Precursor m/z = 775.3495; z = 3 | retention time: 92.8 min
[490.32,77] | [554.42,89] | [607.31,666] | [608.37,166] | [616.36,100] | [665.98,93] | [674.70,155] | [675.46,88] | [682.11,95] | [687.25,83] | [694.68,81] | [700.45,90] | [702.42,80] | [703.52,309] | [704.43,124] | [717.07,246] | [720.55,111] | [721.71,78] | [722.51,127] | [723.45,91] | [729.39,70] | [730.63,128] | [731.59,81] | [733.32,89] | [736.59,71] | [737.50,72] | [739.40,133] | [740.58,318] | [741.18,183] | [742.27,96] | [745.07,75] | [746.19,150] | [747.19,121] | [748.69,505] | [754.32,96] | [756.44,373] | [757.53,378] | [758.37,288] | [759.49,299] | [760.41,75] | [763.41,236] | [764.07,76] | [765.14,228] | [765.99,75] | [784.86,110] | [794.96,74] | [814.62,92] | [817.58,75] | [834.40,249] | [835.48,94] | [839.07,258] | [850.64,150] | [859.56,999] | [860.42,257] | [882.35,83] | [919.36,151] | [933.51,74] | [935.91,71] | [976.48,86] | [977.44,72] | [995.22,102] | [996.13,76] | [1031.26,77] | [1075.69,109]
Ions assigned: y5 607.31 | y6 720.55 | y7 834.40 | y8 933.51 | y13²⁺ 703.52 | b8 759.49 | b9 919.36 | b10 976.48 | b13²⁺ 616.36 | b17²⁺ 859.56 | y21²⁺ or b21²⁺ 1075.69 | y5 iso1 608.37 | b8 iso1 760.41 | y7 iso1 835.48
Possible sequences:
* C[+71.0371]AAGATNVC[+57.0215]GPGTC[+57.0215]VNLPDGYR - 35%
Measured neutral mass: 2323.027 Da

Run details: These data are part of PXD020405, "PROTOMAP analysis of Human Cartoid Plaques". Material from Homo sapiens was analysed. Experimental condition: material: carotid atherosclerotic plaque tissue; clinical group: carotid atherosclerosis; method: SDS-PAGE in-gel tryptic digest, label-free LC-MS/MS; fraction: gel band 1. Digestion of the proteins employed trypsin. Note that fragmentation was by CID. Low-resolution MS/MS; allow 0.5 m/z on fragment masses.